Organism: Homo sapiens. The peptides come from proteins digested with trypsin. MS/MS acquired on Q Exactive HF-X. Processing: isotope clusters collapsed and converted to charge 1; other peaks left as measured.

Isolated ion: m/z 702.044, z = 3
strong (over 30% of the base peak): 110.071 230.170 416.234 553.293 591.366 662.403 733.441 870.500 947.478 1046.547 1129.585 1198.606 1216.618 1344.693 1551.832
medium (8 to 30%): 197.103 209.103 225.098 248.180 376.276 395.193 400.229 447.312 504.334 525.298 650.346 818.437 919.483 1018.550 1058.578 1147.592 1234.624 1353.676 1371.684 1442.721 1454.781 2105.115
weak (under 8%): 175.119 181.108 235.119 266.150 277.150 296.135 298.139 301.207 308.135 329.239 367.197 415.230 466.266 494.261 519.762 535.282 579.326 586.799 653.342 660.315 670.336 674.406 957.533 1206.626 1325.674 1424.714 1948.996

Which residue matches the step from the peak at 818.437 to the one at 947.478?
Peak-to-peak difference 129.041; matches glutamate (E), residue mass 129.043.

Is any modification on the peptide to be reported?
Yes. On the peptide: a TMT 6/10/11-plex tag on the N-terminus and a TMT 6/10/11-plex tag on K17.

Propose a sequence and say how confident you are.
(+229.16)-ADHPPAEVTSHAASGAK(+229.16), high

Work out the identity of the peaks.
imm(H) (110.071) | int HA-CO (181.108) | int SH-CO (197.103) | int HA (209.103) | int SH (225.098) | tag ion (230.170) | int HP (235.119) | int PPA (266.150) | b3++ (277.150) | int SHA (296.135) | int PAE (298.139) | b1+ (301.207) | y1+ (376.276) | int PPAE (395.193) | b2+ (416.234) | y2+ (447.312) | int PPAEV (494.261) | y3+ (504.334) | a3+ (525.298) | b3-H2O+ (535.282) | b3+ (553.293) | y10++ (579.326) | y4+ (591.366) | b4+ (650.346) | y5+ (662.403) | y6+ (733.441) | b6+ (818.437) | y7+ (870.500) | a7+ (919.483) | b7+ (947.478) | y8+ (957.533) | a8+ (1018.550) | b8+ (1046.547) | y9+ (1058.578) | b9-H2O+ (1129.585) | b9+ (1147.592) | a10+ (1206.626) | b10-H2O+ (1216.618) | b10+ (1234.624) | b11-H2O+ (1353.676) | b11+ (1371.684) | b12-H2O+ (1424.714) | b12+ (1442.721) | y13+ (1454.781) | y14+ (1551.832)